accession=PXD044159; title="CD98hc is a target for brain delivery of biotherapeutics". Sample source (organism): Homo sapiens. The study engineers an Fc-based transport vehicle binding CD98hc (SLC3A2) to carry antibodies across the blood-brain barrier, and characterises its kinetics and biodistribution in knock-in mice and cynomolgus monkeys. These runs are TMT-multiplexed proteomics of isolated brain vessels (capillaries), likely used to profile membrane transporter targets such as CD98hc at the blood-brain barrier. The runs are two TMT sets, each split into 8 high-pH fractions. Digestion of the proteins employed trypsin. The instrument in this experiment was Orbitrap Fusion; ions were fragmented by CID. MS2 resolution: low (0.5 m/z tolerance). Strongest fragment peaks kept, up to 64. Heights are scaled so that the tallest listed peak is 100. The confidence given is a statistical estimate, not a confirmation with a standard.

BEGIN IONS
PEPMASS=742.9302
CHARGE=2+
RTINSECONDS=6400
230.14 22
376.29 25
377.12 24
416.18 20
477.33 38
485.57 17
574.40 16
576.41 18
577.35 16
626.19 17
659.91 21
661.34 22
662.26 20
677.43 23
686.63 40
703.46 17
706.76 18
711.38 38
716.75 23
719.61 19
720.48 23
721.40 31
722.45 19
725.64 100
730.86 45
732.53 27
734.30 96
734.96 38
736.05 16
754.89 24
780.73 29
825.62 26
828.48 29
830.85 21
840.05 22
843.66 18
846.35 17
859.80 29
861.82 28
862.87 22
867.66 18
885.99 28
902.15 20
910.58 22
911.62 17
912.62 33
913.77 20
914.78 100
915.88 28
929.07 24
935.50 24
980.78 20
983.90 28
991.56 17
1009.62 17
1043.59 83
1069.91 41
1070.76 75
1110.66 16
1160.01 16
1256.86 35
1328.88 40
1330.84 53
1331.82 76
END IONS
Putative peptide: (tmt)-WSASFTVTK(tmt), 0.90
PTMs: a TMT 6/10/11-plex tag on the N-terminus and a TMT 6/10/11-plex tag on K9; Elemental formula: C64[13C]8H111N13[15N]2O18; Precursor mass error: +1.2 ppm; Intensity explained: 15%; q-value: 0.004; From protein: Cochlin (COCH, O43405); Position in protein: 117-125; Stretches of unproven order: S2-A3
Peak annotations:
376.29,y1
477.33,y2
576.41,y3
677.43,y4
1069.91,y8
416.18,b1
574.40,b3
661.34,b4
734.30,p-H2O^2